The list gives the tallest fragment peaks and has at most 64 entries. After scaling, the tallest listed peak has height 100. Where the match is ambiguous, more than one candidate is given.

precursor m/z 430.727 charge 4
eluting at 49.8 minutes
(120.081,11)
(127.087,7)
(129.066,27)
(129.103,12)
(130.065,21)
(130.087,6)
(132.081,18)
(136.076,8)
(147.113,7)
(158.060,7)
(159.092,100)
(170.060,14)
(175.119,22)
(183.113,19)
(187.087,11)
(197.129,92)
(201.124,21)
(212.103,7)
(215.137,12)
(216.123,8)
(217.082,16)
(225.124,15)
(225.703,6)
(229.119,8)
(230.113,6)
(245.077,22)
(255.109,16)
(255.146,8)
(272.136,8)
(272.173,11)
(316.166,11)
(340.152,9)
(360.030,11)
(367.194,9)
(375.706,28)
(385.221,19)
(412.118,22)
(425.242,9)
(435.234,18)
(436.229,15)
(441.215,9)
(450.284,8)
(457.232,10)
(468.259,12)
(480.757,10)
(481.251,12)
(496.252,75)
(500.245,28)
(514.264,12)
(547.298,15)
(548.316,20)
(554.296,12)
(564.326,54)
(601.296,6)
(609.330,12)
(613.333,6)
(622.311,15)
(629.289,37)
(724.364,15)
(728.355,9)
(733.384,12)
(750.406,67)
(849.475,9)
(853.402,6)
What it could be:
1. EIDRLDEVWNRFK | very high, 99%
Chemical formula: C77H118N22O23; Calculated monoisotopic mass: 1718.8740 Da; Matched intensity: 55%; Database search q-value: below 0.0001; Source protein: DNA-directed RNA polymerase subunit beta' (rpoC, A0ABY6I9X6); Organism: Streptomyces peucetius; Measured neutral mass: 1718.879 Da
Fragment matches: imm. W (159.092); b(4)-H2O+ (496.252); y(5)+ (750.406); y(4)+ (564.326); int(DRLD) (500.245); y(5)++ (375.706); int(DE) (245.077); int(ID-CO) (201.124); int(IDR) (385.221); int(DE-CO) (217.082); b(6)-H2O+ (724.364); y(4)-NH3+ (547.298); b(2)-H2O+ (225.124); y(5)-NH3+ (733.384); a(2)+ (215.137); y(7)-NH3++ (481.251); y(1)-H2O+ (129.103); b(4)+ (514.264); imm. F (120.081); y(7)-H2O++ (480.757); int(WNR) (457.232); b(3)-H2O+ (340.152); y(6)++ (425.242); y(6)+ (849.475); y(5)-NH3++ (367.194); int(ID) (229.119); int(DR) (272.136); y(3)+ (450.284); y(1)+ (147.113); b(7)-H2O+ (853.402); y(1)-NH3+ (130.087)

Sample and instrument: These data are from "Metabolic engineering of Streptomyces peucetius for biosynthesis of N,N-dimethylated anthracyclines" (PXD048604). Sample organism: Streptomyces peucetius subsp. caesius. Digest: trypsin. Precursors were fragmented using HCD; instrument: Q Exactive HF.